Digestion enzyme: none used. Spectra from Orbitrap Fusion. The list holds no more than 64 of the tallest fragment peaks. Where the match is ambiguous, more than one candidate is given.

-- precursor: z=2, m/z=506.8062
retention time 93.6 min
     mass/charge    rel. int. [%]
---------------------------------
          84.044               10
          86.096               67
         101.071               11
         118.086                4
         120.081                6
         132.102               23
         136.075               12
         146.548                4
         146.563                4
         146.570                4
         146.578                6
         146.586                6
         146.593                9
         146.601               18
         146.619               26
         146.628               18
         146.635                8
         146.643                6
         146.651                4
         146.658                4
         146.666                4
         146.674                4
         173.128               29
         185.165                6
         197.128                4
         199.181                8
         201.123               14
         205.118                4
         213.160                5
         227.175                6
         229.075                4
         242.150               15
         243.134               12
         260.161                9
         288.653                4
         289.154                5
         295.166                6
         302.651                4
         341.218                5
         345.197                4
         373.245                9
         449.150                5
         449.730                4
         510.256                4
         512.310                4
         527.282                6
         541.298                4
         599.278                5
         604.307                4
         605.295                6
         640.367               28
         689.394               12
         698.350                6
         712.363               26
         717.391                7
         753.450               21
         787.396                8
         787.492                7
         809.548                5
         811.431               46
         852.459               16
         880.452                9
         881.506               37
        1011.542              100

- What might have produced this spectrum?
  VLQEGLLQL (very high, 98%)

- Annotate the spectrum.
  y1 132.10, y2 260.16, y3 373.25, b2 213.16, b3 341.22, b5 527.28, b6 640.37, b7 753.45, b8 881.51, y2-H2O 242.15, y2-NH3 243.13, b5-NH3 510.26, a2 185.17, imm(E-H2O) 84.04, imm(L/I) 86.10, imm(Q) 101.07

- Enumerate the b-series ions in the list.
  b2, b3, b5, b6, b7 and b8.

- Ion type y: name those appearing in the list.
  y1, y2 and y3.

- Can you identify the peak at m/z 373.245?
  The peak at m/z 373.245 belongs to y3, i.e. the last 3 residues (LQL), charge 1+.

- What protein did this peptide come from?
  E3 ubiquitin-protein ligase HUWE1 (HUWE1, Q7Z6Z7), residues 840 to 848.